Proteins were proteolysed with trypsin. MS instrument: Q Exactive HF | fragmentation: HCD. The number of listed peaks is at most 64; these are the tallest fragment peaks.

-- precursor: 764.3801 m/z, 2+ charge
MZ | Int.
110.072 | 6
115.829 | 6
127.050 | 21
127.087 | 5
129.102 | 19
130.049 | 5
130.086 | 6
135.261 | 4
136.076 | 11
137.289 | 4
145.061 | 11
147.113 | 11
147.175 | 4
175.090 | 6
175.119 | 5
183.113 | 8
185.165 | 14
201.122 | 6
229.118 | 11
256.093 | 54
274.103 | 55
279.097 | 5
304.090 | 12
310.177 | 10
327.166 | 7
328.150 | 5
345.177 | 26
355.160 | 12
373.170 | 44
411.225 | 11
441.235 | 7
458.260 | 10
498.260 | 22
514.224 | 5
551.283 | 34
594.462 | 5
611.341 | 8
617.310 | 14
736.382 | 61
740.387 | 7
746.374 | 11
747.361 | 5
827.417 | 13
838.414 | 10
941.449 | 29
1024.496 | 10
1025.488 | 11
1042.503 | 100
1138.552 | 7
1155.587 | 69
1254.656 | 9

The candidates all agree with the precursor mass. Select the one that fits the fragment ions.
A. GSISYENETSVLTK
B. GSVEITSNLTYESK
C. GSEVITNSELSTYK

C, i.e. GSEVITNSELSTYK.

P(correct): 99%
Peak labels: 1042.503: y9+, 1155.587: y10+, 274.103: b3+, 256.093: b3-H2O+, 373.170: b4+, 941.449: y8+, 345.177: a4+, 498.260: y4+, 127.050: b2-H2O+, 129.102: y1-H2O+, 827.417: y7+, 355.160: b4-H2O+, 411.225: y3+, 145.061: b2+, 147.113: y1+, 229.118: int. EV, 136.076: immonium Y, 1025.488: y9-NH3+, 310.177: y2+, 1024.496: y9-H2O+, 1254.656: y11+, 611.341: y5+, 183.113: int. LS-H2O, 740.387: y6+, 1138.552: y10-NH3+, 130.086: y1-NH3+, 201.122: int. LS